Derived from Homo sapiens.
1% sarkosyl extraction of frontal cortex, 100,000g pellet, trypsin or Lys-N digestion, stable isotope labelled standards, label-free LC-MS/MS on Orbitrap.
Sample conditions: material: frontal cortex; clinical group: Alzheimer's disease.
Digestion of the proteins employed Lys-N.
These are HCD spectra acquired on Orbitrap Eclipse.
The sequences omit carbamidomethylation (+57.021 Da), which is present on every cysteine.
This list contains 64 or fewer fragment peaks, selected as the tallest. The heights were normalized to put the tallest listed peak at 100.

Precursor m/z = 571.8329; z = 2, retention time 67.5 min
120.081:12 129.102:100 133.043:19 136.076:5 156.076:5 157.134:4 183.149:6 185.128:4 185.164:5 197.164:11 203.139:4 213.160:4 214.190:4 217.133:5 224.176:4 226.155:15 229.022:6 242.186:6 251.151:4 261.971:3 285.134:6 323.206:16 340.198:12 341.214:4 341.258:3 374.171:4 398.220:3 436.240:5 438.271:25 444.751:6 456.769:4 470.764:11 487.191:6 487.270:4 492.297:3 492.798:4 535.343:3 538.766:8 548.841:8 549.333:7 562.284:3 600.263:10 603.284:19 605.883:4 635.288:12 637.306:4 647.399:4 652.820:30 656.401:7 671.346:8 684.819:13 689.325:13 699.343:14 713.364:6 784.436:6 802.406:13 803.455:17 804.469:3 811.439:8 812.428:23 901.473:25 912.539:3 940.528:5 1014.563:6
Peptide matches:
1. KIVISDFHLA (0.99)
Modified residues: none; Chemical formula: C54H87N13O14; Error: +1.5 ppm; Intensity explained: 25%; Bond coverage: 7 of 9; Residues whose order the peaks leave open: S5-D6, L9-A10
Fragment assignments: {"901.47": "y8", "803.46": "b7", "689.33": "y6", "802.41": "y7", "340.20": "y3", "120.08": "imm(F)", "470.76": "b8^2", "656.40": "b6", "1014.56": "y9", "242.19": "b2", "487.19": "int(SDFH)", "940.53": "b8", "487.27": "y4", "185.13": "y2-18", "203.14": "y2", "214.19": "a2", "224.18": "b2-18", "398.22": "int(FHL)", "341.26": "b3"}